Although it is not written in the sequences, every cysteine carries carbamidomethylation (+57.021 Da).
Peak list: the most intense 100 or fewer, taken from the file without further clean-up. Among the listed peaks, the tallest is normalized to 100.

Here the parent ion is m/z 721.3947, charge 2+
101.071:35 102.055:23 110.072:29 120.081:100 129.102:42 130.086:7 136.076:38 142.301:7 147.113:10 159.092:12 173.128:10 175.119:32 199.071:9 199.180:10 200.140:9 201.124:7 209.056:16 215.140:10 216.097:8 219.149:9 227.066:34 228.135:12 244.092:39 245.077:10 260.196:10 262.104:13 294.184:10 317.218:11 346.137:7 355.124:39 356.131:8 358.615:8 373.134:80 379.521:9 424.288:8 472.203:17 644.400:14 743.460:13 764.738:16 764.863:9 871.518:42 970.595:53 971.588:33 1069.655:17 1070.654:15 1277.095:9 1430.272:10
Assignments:
- 147.113: y1
- 260.196: y2
- 317.218: y3
- 644.400: y6
- 743.460: y7
- 871.518: y8
- 970.595: y9
- 1069.655: y10
- 245.077: b2
- 373.134: b3
- 472.203: b4
- 129.102: y1-H2O
- 130.086: y1-NH3
- 227.066: b2-H2O
- 355.124: b3-H2O
- 101.071: imm. Q
- 356.131: b3-H2O 13C
- 1070.654: y10 13C
Candidate: [Acetyl]-DSQVVQVVLDGLK
Confidence: very likely
PTMs: acetylation on the N-terminus
Molecular formula: C63H108N16O22
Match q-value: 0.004
Species: Mus musculus

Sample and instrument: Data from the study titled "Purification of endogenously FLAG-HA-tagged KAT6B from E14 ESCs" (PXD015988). Material from Mus musculus was analysed. Digestion enzyme: trypsin. Fragmentation was carried out by HCD, with Orbitrap Fusion Lumos as the instrument.